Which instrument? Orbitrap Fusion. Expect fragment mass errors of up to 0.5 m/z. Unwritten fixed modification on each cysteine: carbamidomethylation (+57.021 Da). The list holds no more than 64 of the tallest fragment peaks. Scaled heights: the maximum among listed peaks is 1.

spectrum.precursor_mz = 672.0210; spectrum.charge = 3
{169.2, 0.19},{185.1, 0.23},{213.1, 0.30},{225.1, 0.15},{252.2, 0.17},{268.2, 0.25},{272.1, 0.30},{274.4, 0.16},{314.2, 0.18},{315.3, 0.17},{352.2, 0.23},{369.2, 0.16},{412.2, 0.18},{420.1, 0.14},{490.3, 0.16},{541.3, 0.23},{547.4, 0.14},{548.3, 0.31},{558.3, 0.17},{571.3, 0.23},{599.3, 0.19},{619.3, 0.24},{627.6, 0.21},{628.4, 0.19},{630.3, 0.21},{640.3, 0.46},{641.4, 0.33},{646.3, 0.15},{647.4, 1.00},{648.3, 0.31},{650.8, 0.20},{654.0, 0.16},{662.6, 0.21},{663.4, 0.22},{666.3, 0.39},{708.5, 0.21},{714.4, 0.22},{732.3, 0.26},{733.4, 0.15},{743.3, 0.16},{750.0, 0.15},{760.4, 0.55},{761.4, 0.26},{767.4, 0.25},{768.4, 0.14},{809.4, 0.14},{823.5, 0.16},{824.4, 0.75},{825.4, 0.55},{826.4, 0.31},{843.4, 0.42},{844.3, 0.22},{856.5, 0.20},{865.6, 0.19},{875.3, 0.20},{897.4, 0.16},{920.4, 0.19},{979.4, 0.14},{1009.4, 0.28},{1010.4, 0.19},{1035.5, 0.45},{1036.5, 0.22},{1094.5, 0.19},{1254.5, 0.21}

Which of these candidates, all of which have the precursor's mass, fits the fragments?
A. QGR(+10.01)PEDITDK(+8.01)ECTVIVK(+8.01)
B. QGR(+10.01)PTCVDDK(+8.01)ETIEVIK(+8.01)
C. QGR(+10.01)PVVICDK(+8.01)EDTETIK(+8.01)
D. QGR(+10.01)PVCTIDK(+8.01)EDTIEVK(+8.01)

C fits best.

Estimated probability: 99%
Peak assignments: 647.4 -> b6, 760.4 -> b7, 1035.5 -> b9, 843.4 -> y7, 666.3 -> parent-H2O 3+, 548.3 -> b5, 648.3 -> b6 isotope, 761.4 -> b7 isotope, 268.2 -> y2, 352.2 -> b3, 185.1 -> y3 2+, 714.4 -> y6, 844.3 -> y7 isotope, 1036.5 -> b9 isotope, 708.5 -> b12 2+, 1254.5 -> y10, 650.8 -> b11 2+, 920.4 -> b8, 1094.5 -> y9, 599.3 -> y5, 369.2 -> y3, 490.3 -> y8 2+, 225.1 -> b4 2+, 750.0 -> b13-H2O 2+, 979.4 -> y8